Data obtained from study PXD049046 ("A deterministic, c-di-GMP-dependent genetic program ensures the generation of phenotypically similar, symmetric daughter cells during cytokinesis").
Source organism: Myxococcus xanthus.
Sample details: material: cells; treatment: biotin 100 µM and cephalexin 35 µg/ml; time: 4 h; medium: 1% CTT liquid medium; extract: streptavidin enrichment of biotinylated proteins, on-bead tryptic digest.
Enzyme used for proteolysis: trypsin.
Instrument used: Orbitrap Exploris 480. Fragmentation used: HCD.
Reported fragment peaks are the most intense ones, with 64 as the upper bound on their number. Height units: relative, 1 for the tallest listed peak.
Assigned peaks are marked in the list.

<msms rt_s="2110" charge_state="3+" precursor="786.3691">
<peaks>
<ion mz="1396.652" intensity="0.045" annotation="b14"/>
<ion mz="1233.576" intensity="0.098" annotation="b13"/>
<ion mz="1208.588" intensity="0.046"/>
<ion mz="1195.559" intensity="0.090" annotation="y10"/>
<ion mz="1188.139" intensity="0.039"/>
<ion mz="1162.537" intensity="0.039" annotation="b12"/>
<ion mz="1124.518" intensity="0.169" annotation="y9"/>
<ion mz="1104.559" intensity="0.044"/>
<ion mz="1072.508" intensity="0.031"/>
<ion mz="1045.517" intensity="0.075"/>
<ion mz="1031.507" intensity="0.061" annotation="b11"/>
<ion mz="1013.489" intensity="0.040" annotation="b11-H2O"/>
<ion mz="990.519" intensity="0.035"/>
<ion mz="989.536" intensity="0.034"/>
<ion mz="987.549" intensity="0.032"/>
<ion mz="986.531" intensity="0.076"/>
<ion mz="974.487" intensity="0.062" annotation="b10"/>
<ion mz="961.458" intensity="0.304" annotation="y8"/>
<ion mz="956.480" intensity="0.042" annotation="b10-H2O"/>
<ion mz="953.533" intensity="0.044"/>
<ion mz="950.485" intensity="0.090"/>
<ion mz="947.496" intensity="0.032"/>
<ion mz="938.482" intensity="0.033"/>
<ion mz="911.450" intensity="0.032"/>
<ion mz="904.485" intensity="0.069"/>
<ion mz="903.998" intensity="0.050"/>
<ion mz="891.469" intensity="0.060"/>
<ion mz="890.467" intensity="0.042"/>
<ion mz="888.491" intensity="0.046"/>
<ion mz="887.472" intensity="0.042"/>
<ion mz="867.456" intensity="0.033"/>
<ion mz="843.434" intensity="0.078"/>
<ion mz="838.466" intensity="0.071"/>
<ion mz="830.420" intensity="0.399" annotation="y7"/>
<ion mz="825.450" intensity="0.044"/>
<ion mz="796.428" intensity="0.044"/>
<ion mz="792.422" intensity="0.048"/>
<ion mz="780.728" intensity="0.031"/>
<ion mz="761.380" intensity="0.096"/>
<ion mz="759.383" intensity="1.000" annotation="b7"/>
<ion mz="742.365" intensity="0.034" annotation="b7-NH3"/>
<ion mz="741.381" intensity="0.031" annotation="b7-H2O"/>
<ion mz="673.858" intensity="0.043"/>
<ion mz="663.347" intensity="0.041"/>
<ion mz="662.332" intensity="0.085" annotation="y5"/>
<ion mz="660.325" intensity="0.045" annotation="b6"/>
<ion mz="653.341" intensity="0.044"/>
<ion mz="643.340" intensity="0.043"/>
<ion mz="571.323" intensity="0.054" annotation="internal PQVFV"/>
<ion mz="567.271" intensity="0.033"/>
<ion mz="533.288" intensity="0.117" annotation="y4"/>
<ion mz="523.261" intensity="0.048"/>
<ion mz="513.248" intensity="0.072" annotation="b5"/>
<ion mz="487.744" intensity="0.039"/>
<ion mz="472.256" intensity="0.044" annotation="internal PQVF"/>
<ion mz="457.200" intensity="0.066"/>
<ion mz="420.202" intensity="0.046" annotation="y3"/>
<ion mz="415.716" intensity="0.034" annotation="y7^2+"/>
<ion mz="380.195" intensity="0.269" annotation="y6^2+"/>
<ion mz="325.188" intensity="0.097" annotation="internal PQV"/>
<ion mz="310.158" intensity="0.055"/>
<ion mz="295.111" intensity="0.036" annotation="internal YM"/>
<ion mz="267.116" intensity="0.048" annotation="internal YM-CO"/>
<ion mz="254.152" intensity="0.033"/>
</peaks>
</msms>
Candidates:
* GMPQVFVGTGGMAYMAPELMNR [99%]
Modifications: none; Chemical formula: C102H161N27O29S4; Explained intensity: 65%; Bonds covered: 13 of 21; Measured neutral mass: 2356.085 Da